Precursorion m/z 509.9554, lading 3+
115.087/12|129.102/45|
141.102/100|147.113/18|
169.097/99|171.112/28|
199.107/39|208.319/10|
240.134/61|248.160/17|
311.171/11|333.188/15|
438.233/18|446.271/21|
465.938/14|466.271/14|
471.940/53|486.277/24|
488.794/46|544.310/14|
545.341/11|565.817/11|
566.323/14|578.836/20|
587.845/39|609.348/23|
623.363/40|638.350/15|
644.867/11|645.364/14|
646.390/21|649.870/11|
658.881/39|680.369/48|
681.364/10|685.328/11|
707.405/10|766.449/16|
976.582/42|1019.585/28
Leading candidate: unknown

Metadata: The origin of the sample is Burkholderia sp. H5.7(2011). Conditions of this sample: strain: SRS-46; genome: SAMN08567954; material: cells; treatment: uranyl nitrate; dose: 1000 µM uranium; time: 1 day; medium: 4 M medium with 0.04% yeast extract. The protein sample was treated with trypsin for digestion. Acquisition was done on Q Exactive.